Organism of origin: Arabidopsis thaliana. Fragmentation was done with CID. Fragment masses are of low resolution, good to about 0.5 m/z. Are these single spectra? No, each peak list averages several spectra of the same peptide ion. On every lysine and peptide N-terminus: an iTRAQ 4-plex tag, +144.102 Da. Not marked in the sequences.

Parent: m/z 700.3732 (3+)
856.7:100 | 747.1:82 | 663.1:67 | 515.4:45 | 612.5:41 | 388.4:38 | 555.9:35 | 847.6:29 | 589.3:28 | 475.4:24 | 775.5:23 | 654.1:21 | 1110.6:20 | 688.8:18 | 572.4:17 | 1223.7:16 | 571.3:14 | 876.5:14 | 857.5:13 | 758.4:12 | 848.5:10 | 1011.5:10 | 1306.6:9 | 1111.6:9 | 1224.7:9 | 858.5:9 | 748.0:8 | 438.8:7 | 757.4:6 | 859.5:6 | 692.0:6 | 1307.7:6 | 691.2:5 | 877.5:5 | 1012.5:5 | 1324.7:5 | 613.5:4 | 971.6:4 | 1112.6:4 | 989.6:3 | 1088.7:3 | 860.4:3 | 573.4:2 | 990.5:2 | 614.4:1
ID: AQVEEFYVITWNSPK - confident, 99%
Modified residues: only the fixed ones
Calculated mass: 2098.0979 Da
Matched intensity: 83%
What each peak is:
ion	m/z
b13²⁺	856.7
b11-H2O²⁺	747.1
b10²⁺	663.1
b9²⁺	612.5
y2	388.4
b8²⁺	555.9
b13-H2O²⁺	847.6
y4	589.3
y3	475.4
y5	775.5
b10-H2O²⁺	654.1
b8	1110.6
b4	572.4
b9	1223.7
y4-H2O	571.3
y6	876.5
y5-NH3	758.4
b7	1011.5
b10-H2O	1306.6
b8+i	1111.6
b9+i	1224.7
y6²⁺	438.8
y5-H2O	757.4
y6+i	877.5
b7+i	1012.5
b10	1324.7
y7-H2O	971.6
y7	989.6
y8	1088.7
b4+i	573.4
y7+i	990.5